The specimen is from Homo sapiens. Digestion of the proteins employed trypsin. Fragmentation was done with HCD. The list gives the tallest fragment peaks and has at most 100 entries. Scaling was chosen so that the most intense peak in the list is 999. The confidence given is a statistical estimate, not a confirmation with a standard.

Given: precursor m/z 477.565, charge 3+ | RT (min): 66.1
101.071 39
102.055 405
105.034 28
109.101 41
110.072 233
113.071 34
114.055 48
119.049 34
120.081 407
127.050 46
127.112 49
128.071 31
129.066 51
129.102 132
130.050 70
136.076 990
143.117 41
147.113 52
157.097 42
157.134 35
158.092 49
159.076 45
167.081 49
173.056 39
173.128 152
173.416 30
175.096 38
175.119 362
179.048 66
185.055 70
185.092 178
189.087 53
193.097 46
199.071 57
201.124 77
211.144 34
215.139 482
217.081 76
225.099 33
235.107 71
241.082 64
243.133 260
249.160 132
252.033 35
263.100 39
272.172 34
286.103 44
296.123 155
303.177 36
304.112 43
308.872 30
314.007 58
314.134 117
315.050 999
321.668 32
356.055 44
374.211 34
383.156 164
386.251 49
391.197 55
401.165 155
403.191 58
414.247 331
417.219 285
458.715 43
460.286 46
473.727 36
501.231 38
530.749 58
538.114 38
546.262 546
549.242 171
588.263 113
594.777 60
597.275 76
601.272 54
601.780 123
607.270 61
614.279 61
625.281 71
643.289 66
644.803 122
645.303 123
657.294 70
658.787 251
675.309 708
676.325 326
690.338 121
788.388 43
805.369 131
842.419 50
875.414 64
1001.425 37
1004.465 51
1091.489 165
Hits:
1. LEPSESLEENQR, 0.99
Molecular formula: C58H95N17O25; Calculated mass: 1429.6685 Da; Explained intensity: 36%; From protein: Neurofibromin (NF1, P21359); Protein positions: 1326-1337; Taxon: Homo sapiens; Measured neutral mass: 1429.673 Da; Order taken from the database: L1-E2
Peak annotations:
- imm Q, 101.071
- imm E, 102.055
- y1-NH3, 158.092
- y1, 175.119
- a2, 215.139
- b2, 243.133
- internal SES-H2O, 286.103
- internal EPS-H2O, 296.123
- y2, 303.177
- internal SES, 304.112
- internal EPS, 314.134
- internal PSES, 401.165
- y3, 417.219
- y4, 546.262
- y10^2, 594.777
- b6-H2O, 625.281
- b6, 643.289
- y5-H2O, 657.294
- y5, 675.309
- y6, 788.388
- y7, 875.414
- y8, 1004.465
- y9, 1091.489